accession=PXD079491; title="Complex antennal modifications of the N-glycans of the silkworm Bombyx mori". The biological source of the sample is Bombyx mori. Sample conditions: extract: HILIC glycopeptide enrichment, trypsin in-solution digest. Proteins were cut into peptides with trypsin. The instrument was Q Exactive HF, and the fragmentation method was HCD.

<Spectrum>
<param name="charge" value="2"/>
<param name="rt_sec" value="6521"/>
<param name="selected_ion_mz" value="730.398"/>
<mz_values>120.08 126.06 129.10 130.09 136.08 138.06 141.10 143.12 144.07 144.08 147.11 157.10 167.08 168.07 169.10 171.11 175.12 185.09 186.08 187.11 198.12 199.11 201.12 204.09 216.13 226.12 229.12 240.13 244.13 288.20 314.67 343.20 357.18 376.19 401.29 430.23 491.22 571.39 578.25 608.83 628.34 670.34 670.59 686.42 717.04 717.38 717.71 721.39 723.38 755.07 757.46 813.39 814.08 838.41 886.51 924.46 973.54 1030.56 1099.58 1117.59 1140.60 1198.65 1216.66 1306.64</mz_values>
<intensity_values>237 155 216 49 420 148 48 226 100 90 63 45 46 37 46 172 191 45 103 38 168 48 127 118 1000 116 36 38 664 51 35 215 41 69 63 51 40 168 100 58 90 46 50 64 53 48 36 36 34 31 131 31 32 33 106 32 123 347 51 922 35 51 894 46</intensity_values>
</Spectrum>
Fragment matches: 175.12 -> y1; 288.20 -> y2; 401.29 -> y3; 571.39 -> y5; 686.42 -> y6; 757.46 -> y7; 886.51 -> y8; 973.54 -> y9; 1030.56 -> y10; 1117.59 -> y11; 1216.66 -> y12; 608.83 -> y12(2+); 244.13 -> b2; 343.20 -> b3; 430.23 -> b4; 1099.58 -> y11-H2O; 1198.65 -> y12-H2O; 226.12 -> b2-H2O; 216.13 -> a2; 721.39 -> prec-H2O(2+); 143.12 -> int(AV-CO); 169.10 -> int(VS-H2O); 171.11 -> int(AV); 187.11 -> int(VS); 357.18 -> int(ADAV)
Peptide: [+57.0215]-SVVSGSEADAVILR
Match confidence: 55%